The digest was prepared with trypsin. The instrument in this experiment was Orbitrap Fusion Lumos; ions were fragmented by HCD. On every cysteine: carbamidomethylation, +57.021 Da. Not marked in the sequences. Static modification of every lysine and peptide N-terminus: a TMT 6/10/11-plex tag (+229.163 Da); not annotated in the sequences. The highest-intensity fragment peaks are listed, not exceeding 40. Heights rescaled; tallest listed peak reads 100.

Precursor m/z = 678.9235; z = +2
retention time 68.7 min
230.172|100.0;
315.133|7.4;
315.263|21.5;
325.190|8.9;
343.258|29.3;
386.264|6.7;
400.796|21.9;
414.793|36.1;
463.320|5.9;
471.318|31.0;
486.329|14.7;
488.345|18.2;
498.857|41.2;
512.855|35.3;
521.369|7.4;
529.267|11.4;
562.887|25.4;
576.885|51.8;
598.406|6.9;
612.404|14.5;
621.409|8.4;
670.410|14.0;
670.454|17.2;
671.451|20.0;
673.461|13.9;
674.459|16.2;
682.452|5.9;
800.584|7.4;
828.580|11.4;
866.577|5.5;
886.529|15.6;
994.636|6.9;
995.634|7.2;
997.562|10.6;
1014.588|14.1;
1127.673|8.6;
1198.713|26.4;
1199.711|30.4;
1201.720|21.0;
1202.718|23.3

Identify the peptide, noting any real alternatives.
IQKPVQAD
Chance of being right: 99%
Alternatives: none found

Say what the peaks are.
230.172 = intact tag | 315.133 = y3-H2O | 315.263 = a1 | 325.190 = int. PVQ | 343.258 = b1 | 463.320 = b4^2 | 471.318 = b2 | 512.855 = b5^2 | 529.267 = y5 | 576.885 = b6^2 | 612.404 = b7^2 | 670.410 = prec-NH3^2 | 682.452 = int. QKPV | 800.584 = a3 | 828.580 = b3 | 886.529 = y6 | 997.562 = y7-NH3 | 1014.588 = y7

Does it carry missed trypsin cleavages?
No, none.